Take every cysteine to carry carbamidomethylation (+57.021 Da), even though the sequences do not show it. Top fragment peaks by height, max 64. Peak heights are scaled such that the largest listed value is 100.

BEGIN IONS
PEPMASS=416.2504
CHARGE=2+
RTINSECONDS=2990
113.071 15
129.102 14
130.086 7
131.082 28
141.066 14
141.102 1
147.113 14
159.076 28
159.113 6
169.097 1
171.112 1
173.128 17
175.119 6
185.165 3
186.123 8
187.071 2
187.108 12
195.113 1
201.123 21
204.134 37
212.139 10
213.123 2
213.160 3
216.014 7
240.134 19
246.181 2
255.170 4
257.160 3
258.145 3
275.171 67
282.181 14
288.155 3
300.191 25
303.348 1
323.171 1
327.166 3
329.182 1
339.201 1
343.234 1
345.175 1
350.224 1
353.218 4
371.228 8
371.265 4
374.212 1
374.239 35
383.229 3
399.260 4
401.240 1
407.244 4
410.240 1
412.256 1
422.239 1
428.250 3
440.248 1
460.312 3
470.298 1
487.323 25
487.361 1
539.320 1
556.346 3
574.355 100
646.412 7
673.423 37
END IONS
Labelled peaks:
* 147.113 = y1 +K
* 204.134 = y2 +G
* 275.171 = y3 +A
* 374.239 = y4 +V
* 487.323 = y5 +L
* 574.355 = y6 +S
* 673.423 = y7 +V
* 159.076 = b2 +GT
* 258.145 = b3 +V
* 345.175 = b4 +S
* 129.102 = y1-H2O
* 130.086 = y1-NH3
* 186.123 = y2-H2O
* 187.108 = y2-NH3
* 257.160 = y3-H2O
* 470.298 = y5-NH3
* 556.346 = y6-H2O
* 141.066 = b2-H2O
* 240.134 = b3-H2O
* 327.166 = b4-H2O
* 440.248 = b5-H2O
* 539.320 = b6-H2O
* 131.082 = a2
* 407.244 = precursor-H2O^2
* 171.112 = internal-VA
* 173.128 = internal-TV-CO
* 185.165 = internal-LV-CO
* 201.123 = internal-TV
* 213.160 = internal-LV
* 282.181 = internal-VSL-H2O
* 288.155 = internal-TVS
* 300.191 = internal-VSL
* 371.228 = internal-SLVA
* 399.260 = internal-VSLV
* 401.240 = internal-TVSL
Top candidate: GTVSLVAGK (high, 99%)
Formula: C36H66N10O12 | Monoisotopic mass: 830.4862 Da | Cleavages seen: 7 of 8 | Neutral mass: 830.486 Da

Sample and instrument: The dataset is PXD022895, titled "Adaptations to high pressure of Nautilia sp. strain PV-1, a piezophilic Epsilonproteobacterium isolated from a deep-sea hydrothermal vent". The sample was prepared from Nautilia sp. PV-1. The protein sample was treated with trypsin for digestion. Instrument | Q Exactive HF.